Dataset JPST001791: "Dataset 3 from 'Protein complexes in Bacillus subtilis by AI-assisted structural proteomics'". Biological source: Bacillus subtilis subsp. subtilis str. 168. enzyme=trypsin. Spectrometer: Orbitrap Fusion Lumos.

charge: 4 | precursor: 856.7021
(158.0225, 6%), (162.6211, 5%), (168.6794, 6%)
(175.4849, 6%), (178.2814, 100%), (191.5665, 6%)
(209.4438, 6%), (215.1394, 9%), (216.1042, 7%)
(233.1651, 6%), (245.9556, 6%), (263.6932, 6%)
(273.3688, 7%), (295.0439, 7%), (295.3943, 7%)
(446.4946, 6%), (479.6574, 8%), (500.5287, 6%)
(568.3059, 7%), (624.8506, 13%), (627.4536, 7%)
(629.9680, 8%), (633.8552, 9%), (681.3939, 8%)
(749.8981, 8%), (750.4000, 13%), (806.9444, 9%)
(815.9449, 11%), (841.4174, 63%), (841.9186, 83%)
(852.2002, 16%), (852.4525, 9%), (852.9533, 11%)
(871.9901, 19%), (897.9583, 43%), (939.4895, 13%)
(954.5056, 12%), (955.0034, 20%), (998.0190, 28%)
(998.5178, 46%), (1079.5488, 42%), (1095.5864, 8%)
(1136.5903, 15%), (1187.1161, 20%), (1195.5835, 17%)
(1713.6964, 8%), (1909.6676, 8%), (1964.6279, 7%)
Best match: ENKPGVSNLLTIYSILGNTTIEELEAKYEGK, toss-up
Measured neutral mass: 3422.779 Da
Identified fragments: int(LT) = 215.1394 | b11-H2O^2 = 568.3059 | b12-H2O^2 = 624.8506 | b12^2 = 633.8552 | b14-H2O^2 = 749.8981 | b14-H2O^2 M+1 = 750.4000 | y15^2 = 841.4174 | y15^2 M+1 = 841.9186 | prec-H2O^4 = 852.2002 | prec-NH3^4 = 852.4525 | b16^2 = 871.9901 | y16^2 = 897.9583 | b9 = 939.4895 | y17^2 = 954.5056 | y17^2 M+1 = 955.0034 | y18^2 = 998.0190 | y18^2 M+1 = 998.5178 | y19^2 = 1079.5488 | b11-NH3 = 1136.5903 | y10 = 1195.5835